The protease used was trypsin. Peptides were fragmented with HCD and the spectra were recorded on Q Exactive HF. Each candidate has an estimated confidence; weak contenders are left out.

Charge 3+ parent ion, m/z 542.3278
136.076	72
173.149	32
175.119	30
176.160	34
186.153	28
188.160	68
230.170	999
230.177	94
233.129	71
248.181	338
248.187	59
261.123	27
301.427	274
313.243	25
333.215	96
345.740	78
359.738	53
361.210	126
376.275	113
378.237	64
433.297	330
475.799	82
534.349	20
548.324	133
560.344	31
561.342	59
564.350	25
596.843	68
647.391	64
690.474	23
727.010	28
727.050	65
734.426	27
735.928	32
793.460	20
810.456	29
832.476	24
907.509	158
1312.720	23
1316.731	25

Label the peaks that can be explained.
376.275 y1
433.297 y2
548.324 y3
647.391 y4
810.456 y5
907.509 y6
361.210 b1
359.738 b2^2
596.843 b6^2
333.215 a1
690.474 a2
136.076 immonium Y
230.170 cleaved tag

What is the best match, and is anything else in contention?
[+229.1629]-MK[+229.1629]PYVDGK[+229.1629] (confidence 0.99)